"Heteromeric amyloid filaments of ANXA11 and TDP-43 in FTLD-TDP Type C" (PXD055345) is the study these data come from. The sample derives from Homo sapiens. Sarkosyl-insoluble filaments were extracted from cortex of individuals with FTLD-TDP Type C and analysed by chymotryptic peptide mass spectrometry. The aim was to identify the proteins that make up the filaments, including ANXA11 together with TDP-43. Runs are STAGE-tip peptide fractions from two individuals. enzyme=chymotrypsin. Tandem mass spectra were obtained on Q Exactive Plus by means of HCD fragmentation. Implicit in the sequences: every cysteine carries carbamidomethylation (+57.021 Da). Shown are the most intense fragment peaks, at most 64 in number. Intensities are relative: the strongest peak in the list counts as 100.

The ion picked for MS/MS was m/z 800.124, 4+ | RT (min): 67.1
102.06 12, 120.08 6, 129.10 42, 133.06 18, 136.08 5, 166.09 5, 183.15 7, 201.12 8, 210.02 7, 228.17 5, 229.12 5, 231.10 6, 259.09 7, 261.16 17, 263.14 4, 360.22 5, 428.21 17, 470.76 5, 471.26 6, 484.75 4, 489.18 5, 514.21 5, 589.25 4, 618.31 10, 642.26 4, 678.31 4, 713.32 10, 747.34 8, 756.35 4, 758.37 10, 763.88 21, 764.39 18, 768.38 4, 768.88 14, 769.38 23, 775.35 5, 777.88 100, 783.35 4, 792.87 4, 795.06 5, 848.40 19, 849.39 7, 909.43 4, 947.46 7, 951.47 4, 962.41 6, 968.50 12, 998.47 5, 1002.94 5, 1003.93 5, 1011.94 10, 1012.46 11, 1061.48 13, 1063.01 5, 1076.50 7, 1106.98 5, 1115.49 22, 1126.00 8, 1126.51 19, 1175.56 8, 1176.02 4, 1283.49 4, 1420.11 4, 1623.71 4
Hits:
* VTKNGEEPLPSEEEHCSVVEVTEEEVKN, 0.99
Modified residues: only the fixed ones
Theoretical neutral mass: 3196.4718 Da
Explained intensity: 39%
Backbone bonds with an ion: 15 of 27
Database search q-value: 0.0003
Cleavage: one end was not made by the enzyme
Residues whose order the peaks leave open: K3-E7, P10-S17
Explained peaks:
mz,ion
1115.49,y19++
848.40,y7
133.06,y1
428.21,b8++
261.16,y2
1061.48,b19++
102.06,immonium E
968.50,b9
758.37,b7
618.31,y5
1011.94,b18++
1126.00,b20++
201.12,b2
747.34,y6
1175.56,y10
1076.50,y9
947.46,y8
471.26,y4-H2O
962.41,b17++
360.22,y3
489.18,int(TEEE)
1106.98,y19-NH3++
775.35,y27++++
1002.94,b18-H2O++
951.47,b9-NH3
484.75,b9++